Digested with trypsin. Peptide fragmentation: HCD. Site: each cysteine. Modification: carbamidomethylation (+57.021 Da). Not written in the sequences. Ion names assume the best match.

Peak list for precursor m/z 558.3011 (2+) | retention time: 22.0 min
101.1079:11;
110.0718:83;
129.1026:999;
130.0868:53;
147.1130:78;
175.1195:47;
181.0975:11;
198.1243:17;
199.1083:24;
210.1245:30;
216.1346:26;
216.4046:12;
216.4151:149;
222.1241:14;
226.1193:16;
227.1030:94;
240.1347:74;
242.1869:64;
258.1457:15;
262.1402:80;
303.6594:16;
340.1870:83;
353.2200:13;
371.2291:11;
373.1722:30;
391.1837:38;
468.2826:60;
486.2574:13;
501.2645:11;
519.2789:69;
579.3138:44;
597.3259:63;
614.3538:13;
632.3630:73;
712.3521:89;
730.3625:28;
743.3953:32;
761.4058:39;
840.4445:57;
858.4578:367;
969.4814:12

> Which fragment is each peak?
101.1079	immonium K
129.1026	y1-H2O
130.0868	y1-NH3
147.1130	y1
240.1347	b2-H2O
258.1457	b2
262.1402	y2
340.1870	internal PEL
353.2200	internal ELK-H2O
371.2291	internal ELK
373.1722	y3-H2O
391.1837	y3
468.2826	internal KPEL
486.2574	internal LKED
501.2645	y4-H2O
519.2789	y4
579.3138	b5-H2O
597.3259	b5
614.3538	y5-H2O
632.3630	y5
712.3521	internal PELKED
743.3953	y6-H2O
761.4058	y6
840.4445	y7-H2O
858.4578	y7

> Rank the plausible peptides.
[Acetyl]-SKPELKEDK
How sure: confident, 99%
Lower-ranked matches: none in contention

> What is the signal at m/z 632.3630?
The ion y5 gives the peak at m/z 632.3630; it corresponds to the last 5 residues (LKEDK), charge 1+.

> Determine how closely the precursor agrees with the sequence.
The error is +0.6 ppm relative to the theoretical m/z of 558.3008.